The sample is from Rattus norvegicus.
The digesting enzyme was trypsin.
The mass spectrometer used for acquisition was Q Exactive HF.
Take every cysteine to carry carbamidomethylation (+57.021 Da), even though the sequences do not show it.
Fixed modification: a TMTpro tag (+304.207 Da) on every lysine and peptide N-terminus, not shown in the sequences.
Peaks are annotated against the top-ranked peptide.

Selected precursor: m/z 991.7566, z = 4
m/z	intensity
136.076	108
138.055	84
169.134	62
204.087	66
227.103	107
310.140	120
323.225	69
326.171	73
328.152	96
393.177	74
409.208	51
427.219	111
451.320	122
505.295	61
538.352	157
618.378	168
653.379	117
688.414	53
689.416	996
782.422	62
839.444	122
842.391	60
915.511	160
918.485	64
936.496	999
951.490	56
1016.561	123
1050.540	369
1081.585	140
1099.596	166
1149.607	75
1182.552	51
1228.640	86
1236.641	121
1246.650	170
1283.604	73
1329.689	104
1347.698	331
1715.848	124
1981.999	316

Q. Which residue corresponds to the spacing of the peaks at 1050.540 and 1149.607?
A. With a residue mass of 99.068, valine (V) matches the gap of 99.067.

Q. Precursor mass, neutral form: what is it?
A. By the relation M = (m/z − 1.00728) × 4, M is 3962.997 Da.

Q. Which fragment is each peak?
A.
m/z 227.103: PE internal
m/z 310.140: PET-H2O internal
m/z 326.171: PVE internal
m/z 328.152: PET internal
m/z 427.219: ETPV internal
m/z 451.320: y1
m/z 505.295: b2
m/z 538.352: y2
m/z 618.378: b3
m/z 653.379: y3
m/z 689.416: b4
m/z 782.422: y4
m/z 839.444: y5
m/z 915.511: b6
m/z 918.485: y6-H2O
m/z 936.496: y6
m/z 1016.561: b7
m/z 1050.540: y7
m/z 1099.596: b8-H2O
m/z 1149.607: y8
m/z 1228.640: b9-H2O
m/z 1236.641: y9
m/z 1246.650: b9
m/z 1329.689: b10-H2O
m/z 1347.698: b10
m/z 1981.999: b16-H2O

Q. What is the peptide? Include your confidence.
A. AELAPETTETPVETPETVQATDLSVNPGEDSK, probability 0.99

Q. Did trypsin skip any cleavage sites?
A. No.

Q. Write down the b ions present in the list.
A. b2, b3, b4, b6, b7, b9 and b10.

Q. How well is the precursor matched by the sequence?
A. Theoretical m/z = 991.7568, thus error = -0.2 ppm.

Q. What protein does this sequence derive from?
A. Proline-rich transmembrane protein 2 (Prrt2, D3ZFB6), residues 65 to 96.